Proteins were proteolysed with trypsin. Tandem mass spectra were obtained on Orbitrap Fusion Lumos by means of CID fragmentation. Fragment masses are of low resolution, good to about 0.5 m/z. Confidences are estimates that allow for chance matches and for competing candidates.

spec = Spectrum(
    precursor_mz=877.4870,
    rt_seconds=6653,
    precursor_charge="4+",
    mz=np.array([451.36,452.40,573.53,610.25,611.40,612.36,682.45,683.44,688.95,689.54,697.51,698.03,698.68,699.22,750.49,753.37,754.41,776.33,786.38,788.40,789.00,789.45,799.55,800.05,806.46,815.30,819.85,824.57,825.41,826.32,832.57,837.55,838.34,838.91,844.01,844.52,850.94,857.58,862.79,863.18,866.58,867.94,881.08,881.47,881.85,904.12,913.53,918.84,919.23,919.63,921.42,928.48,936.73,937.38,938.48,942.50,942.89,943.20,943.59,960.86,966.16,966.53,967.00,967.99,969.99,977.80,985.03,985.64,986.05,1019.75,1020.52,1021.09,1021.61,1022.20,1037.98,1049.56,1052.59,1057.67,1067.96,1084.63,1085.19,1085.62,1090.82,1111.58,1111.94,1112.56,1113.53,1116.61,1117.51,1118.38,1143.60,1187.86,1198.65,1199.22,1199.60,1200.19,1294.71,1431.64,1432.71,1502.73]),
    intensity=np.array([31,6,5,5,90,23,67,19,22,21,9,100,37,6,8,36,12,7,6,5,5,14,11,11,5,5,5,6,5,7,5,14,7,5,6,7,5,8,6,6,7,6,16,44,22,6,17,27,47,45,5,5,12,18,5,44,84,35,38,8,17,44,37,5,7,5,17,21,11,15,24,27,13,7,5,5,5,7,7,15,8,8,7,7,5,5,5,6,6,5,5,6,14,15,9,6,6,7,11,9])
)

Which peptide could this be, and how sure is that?
1. (+304.21)-SAVLISSK(+304.21)PGC(+57.02)FIAGADINMLAAC(+57.02)K(+304.21): 99%

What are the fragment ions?
- 451.36: y1
- 611.40: y2
- 682.45: y3
- 753.37: y4
- 866.58: y5
- 1111.58: y7
- 698.03: b8^2
- 985.03: b13^2
- 1020.52: b14^2
- 1084.63: b16^2
- 1198.65: b18^2
- 857.58: b6-18
- 919.63: b12-18^2
- 452.40: y1 13C
- 612.36: y2 13C
- 683.44: y3 13C
- 754.41: y4 13C

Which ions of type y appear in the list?
y1, y2, y3, y4, y5 and y7.

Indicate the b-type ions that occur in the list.
b8, b13, b14, b16 and b18.